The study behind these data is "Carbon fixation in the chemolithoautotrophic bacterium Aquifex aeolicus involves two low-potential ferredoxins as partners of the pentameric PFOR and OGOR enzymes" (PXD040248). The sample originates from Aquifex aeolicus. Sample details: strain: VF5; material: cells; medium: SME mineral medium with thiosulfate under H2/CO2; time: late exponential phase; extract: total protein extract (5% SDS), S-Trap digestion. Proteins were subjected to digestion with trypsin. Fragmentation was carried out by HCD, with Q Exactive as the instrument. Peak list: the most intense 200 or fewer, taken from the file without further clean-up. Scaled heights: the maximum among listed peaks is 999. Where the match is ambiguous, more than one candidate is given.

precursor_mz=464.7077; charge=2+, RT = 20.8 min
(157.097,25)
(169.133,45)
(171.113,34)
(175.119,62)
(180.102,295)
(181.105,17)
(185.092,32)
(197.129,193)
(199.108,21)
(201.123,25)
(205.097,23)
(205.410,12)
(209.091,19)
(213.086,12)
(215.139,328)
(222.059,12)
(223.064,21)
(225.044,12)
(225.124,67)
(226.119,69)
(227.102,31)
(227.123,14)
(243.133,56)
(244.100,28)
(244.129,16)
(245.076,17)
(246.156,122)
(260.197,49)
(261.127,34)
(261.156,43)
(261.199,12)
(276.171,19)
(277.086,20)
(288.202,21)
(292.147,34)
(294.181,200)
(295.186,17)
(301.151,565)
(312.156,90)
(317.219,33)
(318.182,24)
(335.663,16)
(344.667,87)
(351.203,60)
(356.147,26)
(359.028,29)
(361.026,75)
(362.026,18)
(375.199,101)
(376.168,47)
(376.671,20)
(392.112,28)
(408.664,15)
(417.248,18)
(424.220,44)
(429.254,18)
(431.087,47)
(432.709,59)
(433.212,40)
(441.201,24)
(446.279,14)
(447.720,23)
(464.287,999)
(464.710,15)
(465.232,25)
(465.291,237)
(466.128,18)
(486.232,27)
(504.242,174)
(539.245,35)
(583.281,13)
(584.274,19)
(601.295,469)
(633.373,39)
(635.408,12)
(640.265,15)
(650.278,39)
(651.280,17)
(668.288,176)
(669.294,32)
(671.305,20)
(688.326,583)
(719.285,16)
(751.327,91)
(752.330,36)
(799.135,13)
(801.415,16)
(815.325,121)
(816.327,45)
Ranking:
- LM(+15.99)EDYNK (prob. 90%)
Modifications: oxidation on M2; Chemical formula: C39H61N9O15S; Monoisotopic mass: 927.4008 Da; Precursor mass error: +0.1 ppm; Intensity explained: 15%; Bond coverage: 5 of 6; From protein: Large ribosomal subunit protein uL23 (rplW, O66433); Position in protein: 22-28; Protein's organism: Aquifex aeolicus; Order taken from the database: N6-K7
Identified fragments: 197.129 = b2-CH4SO | 244.129 = y2-NH3 | 261.127 = b2 | 261.156 = y2 | 424.220 = y3 | 432.709 = prec-CH4SO(2+) | 433.212 = prec-CH4SO(2+) 13C | 441.201 = b4-CH4SO | 464.710 = prec(2+) | 539.245 = y4 | 650.278 = y5-H2O | 651.280 = y5-H2O 13C | 668.288 = y5 | 669.294 = y5 13C | 751.327 = y6-CH4SO | 752.330 = y6-CH4SO 13C | 815.325 = y6 | 816.327 = y6 13C